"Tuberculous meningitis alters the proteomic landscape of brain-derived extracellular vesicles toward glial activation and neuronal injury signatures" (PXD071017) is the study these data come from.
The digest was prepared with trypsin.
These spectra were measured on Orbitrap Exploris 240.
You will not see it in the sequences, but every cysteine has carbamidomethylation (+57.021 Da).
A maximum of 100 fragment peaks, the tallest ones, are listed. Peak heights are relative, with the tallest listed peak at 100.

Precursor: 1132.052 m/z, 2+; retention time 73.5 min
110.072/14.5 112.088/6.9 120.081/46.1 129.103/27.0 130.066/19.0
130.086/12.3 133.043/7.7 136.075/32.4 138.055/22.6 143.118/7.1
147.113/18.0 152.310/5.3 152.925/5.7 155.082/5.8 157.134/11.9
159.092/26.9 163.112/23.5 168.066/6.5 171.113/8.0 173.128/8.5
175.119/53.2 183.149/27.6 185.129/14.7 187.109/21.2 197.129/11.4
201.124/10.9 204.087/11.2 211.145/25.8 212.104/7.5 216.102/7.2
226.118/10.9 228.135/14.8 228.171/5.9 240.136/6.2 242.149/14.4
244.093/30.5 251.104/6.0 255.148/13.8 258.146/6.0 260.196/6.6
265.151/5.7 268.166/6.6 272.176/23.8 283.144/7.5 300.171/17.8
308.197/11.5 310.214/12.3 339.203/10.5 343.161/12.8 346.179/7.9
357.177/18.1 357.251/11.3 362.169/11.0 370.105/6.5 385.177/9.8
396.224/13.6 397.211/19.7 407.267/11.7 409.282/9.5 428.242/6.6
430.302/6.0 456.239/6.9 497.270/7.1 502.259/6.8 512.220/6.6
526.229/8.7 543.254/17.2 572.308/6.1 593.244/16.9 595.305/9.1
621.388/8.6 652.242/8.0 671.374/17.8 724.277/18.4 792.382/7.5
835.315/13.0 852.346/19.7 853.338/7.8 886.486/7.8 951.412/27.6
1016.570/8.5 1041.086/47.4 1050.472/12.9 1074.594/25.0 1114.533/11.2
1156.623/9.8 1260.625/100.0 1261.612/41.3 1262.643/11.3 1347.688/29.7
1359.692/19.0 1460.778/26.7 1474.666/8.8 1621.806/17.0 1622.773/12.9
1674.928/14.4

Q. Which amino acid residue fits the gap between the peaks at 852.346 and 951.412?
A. Taking the difference yields 99.066, in agreement with valine (V), residue mass 99.068.

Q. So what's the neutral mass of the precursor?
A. Result 2262.089 Da; calc: (m/z − 1.00728) × 2.

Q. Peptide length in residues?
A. The peptide is 19 residues long.

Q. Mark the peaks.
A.
147.11 → y1+ +K
593.24 → y5+
724.28 → y6+ +M
852.35 → y7+ +Q
951.41 → y8+ +V
1050.47 → y9+ +V
1260.63 → y11+ +PL
1359.69 → y12+ +V
1621.81 → y14+ +FD
300.17 → b2+ +WL
543.25 → b4+ +QD
129.10 → y1-H2O+
130.09 → y1-NH3+
258.15 → y2-H2O+
835.32 → y7-NH3+
526.23 → b4-NH3+
272.18 → a2+
310.21 → internal VPL
343.16 → internal QDV
357.18 → internal LQD
409.28 → internal VPLV
120.08 → immonium F
159.09 → immonium W

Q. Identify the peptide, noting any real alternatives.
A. {"WLQDVFDVPLVVQMSDDEK": "99%"}

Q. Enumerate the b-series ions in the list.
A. b2 and b4.

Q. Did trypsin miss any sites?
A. No.